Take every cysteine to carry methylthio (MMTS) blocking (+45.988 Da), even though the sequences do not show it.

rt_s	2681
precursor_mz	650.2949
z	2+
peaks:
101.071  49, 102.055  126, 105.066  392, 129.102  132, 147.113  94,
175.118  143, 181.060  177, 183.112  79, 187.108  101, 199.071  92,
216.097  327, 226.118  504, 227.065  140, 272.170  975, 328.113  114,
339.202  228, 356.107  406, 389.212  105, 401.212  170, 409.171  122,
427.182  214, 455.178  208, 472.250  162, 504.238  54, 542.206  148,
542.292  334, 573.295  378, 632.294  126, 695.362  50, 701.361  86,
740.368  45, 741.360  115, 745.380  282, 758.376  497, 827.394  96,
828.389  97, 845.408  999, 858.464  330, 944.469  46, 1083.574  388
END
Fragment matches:
y1 175.118
y2 272.170
y3 401.212
y4 472.250
y5 573.295
y6 701.361
y7 758.376
y8 845.408
y9 944.469
b2 227.065
b3 356.107
b4 455.178
b5 542.206
y7-H2O 740.368
y8-H2O 827.394
a2 199.071
a3 328.113
a4 427.182
int(VS) 187.108
imm. Q 101.071
imm. E 102.055
Interpretation: [Gln->pyro-Glu]-QDEVSGQTAEPR
Confidence: 0.99
Mods: cyclisation to pyroglutamate on the N-terminus; Precursor mass error: +1.1 ppm; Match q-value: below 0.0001; From protein: Valine/tyrosine/tryptophan amino-acid permease 1 (TAT1, P38085); Protein positions: 40-51; Taxon: Saccharomyces cerevisiae; Precursor neutral mass: 1298.575 Da
Looks chimeric with: SQPQIIQDNQK, charge 2, m/z 649.84; its peaks: y1 147.113, b2 216.097, y3 389.212, y4 504.238, y5 632.294, y6 745.380, y7 858.464, y9 1083.574

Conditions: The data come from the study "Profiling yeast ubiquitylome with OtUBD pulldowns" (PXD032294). The sample comes from Saccharomyces cerevisiae. The proteins underwent trypsin digestion. Instrument for these spectra: Q Exactive.